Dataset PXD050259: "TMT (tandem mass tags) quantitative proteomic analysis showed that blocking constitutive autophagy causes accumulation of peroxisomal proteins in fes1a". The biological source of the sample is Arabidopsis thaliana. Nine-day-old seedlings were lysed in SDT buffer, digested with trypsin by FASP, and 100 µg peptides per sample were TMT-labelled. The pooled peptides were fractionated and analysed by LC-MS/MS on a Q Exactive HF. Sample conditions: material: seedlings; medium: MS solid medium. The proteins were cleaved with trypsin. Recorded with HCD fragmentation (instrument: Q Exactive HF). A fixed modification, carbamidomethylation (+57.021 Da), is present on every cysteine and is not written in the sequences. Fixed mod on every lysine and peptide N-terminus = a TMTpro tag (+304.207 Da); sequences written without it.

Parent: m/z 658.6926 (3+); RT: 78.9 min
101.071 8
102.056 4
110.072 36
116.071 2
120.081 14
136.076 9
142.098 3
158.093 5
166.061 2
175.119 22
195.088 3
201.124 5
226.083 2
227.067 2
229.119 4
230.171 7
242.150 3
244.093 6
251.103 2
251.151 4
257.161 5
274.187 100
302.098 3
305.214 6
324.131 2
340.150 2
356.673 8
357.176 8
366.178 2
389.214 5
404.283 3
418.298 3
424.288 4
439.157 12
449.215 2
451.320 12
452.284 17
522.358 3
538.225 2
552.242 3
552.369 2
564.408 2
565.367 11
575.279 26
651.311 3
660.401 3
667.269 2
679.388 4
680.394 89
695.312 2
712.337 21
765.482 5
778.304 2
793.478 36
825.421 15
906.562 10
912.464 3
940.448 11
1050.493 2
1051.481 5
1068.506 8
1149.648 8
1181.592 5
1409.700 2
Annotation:
- 101.071: Imm-Q
- 102.056: Imm-E
- 110.072: Imm-H
- 120.081: Imm-F
- 158.093: y1-NH3+
- 175.119: y1+
- 195.088: int(HG)
- 201.124: int(LD-CO)
- 229.119: int(LD)
- 242.150: int(LQ)
- 244.093: int(QD)
- 251.151: int(LH)
- 257.161: y2-NH3+
- 274.187: y2+
- 302.098: int(GED)
- 305.214: cleaved tag
- 324.131: int(HGE)
- 356.673: y6++
- 357.176: int(LQD)
- 366.178: int(DLH)
- 389.214: y3+
- 424.288: a1+
- 439.157: int(HGED)
- 452.284: b1+
- 565.367: b2+
- 575.279: y5+
- 680.394: b3+
- 695.312: y6-NH3+
- 712.337: y6+
- 765.482: a4+
- 793.478: b4+
- 825.421: y7+
- 906.562: b5+
- 940.448: y8+
- 1050.493: y9-H2O+
- 1051.481: y9-NH3+
- 1068.506: y9+
- 1149.648: b7+
- 1181.592: y10+
- 1409.700: y12+
Peptide candidates:
  FLDILQDLHGEDVR 99%
PTMs: only the fixed ones
Theoretical neutral mass: 1973.0543 Da
Intensity explained: 87%
Neutral mass: 1973.056 Da
Stretches of unproven order: G10-E11